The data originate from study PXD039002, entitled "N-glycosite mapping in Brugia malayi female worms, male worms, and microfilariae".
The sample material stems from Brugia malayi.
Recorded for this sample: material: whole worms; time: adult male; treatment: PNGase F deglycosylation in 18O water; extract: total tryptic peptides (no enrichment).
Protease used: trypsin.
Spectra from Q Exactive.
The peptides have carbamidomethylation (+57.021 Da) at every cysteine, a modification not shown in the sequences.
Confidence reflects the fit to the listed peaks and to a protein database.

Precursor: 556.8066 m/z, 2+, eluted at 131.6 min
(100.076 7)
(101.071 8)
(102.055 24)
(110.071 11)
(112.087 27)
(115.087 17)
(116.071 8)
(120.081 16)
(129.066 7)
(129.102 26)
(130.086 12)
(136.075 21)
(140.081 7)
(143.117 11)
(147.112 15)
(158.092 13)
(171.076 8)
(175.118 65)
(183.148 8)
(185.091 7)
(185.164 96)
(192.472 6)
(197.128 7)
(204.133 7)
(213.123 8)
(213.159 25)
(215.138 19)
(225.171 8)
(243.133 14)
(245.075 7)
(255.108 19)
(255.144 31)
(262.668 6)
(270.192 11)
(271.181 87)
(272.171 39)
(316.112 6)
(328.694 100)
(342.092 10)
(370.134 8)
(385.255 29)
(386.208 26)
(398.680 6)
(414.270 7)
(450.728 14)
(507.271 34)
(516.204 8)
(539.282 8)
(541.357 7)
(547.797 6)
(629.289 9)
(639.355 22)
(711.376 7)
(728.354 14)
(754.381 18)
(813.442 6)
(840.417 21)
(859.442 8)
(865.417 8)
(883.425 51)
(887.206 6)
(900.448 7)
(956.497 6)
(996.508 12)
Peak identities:
Imm-E	102.06
Imm-R-NH3	112.09
y1-NH3	158.09
y1	175.12
a2	185.16
b2	213.16
internal-IE-CO	215.14
internal-IE	243.13
internal-ED	245.08
y2-NH3	255.14
y4-NH3^2	262.67
internal-RL	270.19
y4^2	271.18
y2	272.17
y5^2	328.69
y3	385.26
y6^2	386.21
y7^2	450.73
y8^2	507.27
internal-EDDR	516.20
y4	541.36
precursor-H2O^2	547.80
y5-NH3	639.36
b6	728.35
y6-NH3	754.38
y7-NH3	883.43
y7	900.45
y8-NH3	996.51
Peptide: VIEDDRLPR (99%)
Elemental formula: C47H81N15O16
Calculated mass: 1111.5986 Da
Error: +0.1 ppm
Explained intensity: 69%
Backbone bonds with an ion: 8 of 8
Protein match: Uncharacterized protein (Bm7614, A0A4E9F2F3)
Observed mass: 1111.599 Da
Order not fixed by the main ion series: none